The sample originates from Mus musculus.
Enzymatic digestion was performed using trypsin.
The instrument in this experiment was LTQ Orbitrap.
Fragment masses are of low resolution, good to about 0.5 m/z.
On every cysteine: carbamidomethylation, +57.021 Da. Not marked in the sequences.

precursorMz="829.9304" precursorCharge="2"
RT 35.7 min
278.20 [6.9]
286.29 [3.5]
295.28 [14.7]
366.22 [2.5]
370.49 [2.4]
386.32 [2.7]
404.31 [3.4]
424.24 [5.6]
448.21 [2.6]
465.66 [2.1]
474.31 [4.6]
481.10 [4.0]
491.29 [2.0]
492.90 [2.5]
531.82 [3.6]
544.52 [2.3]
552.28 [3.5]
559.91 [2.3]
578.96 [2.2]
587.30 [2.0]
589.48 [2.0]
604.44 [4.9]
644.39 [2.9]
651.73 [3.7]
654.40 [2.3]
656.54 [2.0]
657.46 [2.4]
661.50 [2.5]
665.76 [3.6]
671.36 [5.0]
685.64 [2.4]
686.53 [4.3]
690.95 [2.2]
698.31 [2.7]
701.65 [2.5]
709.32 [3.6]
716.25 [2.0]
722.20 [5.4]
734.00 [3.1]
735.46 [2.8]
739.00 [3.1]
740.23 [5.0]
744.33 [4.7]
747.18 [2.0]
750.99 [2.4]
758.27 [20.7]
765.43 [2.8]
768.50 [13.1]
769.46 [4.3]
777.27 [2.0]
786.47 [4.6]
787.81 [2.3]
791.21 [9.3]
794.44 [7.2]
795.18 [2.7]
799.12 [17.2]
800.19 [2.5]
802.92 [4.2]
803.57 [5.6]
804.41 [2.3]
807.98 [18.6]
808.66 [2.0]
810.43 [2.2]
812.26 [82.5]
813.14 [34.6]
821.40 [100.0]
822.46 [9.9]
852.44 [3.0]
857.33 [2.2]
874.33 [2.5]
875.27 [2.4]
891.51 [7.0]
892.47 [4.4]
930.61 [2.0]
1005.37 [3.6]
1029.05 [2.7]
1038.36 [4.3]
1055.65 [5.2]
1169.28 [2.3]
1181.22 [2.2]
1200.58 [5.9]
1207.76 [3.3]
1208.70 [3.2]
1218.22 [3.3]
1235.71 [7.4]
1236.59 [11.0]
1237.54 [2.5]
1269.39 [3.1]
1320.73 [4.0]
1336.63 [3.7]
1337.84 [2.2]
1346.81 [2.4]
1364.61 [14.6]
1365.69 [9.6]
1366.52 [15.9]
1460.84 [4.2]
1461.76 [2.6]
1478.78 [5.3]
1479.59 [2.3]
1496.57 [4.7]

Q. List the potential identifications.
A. R[+6.0201]LQSIGTENTEENR[+6.0201]
Reliability: 99%
Runners-up: -

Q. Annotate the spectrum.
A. 278.20 (y2-NH3); 295.28 (y2); 386.32 (b3-H2O); 404.31 (b3); 424.24 (y3); 474.31 (b4-NH3); 491.29 (b4); 604.44 (b5); 644.39 (b6-NH3); 654.40 (y5); 661.50 (b6); 768.50 (y6); 769.46 (y6 iso1); 821.40 (parent-H2O++); 891.51 (b8); 892.47 (b8 iso1); 1235.71 (b11); 1346.81 (b12-H2O); 1364.61 (b12); 1460.84 (b13-H2O)

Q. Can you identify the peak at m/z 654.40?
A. m/z 654.40 is y5: the last 5 residues (TEENR), charge 1+.